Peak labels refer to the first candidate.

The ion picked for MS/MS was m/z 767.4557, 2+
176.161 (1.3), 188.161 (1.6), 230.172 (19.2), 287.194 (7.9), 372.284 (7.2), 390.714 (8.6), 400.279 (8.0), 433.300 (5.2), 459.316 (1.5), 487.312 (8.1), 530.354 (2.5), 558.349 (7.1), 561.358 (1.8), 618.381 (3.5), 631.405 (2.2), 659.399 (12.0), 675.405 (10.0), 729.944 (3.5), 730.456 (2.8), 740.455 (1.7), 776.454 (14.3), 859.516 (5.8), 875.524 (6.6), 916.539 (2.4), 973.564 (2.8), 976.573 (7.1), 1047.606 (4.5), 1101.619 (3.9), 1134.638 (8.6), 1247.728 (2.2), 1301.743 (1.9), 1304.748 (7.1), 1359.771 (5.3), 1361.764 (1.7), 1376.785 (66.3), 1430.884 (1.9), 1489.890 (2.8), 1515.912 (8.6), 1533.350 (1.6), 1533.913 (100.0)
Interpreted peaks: 433.30 is y2, 561.36 is y3, 618.38 is y4, 675.41 is y5, 776.45 is y6, 875.52 is y7, 976.57 is y8, 1047.61 is y9, 1134.64 is y10, 1247.73 is y11, 287.19 is b1, 400.28 is b2, 487.31 is b3, 558.35 is b4, 659.40 is b5, 859.52 is b7, 916.54 is b8, 973.56 is b9, 1101.62 is b10, 729.94 is b11^2+, 740.46 is b6-H2O, 372.28 is a2, 459.32 is a3, 530.35 is a4, 631.41 is a5, 1533.91 is precursor, 230.17 is cleaved tag
Likeliest peptide: [TMT6plex]-GLSATVTGGQK[TMT6plex]G 99%
Modified residues: a TMT 6/10/11-plex tag on the N-terminus and a TMT 6/10/11-plex tag on K11
Calculated monoisotopic mass: 1532.8928 Da
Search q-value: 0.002
Protein match: Myelin proteolipid protein (Plp1, P60202)
Protein positions: 112-123
Taxon: Mus musculus
Termini: one end was not made by the enzyme
Stretches of unproven order: none

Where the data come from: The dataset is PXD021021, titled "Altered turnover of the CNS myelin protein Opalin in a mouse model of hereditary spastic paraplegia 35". In terms of species, the sample is from Mus musculus. Sample conditions: material: brain myelin; mixed conditions: wild type and FA2H knockout at 6, 13 and 17 months. Digestion of the proteins employed trypsin. MS/MS acquired on LTQ Orbitrap Velos. Note that fragments of known charge are reported as if singly charged.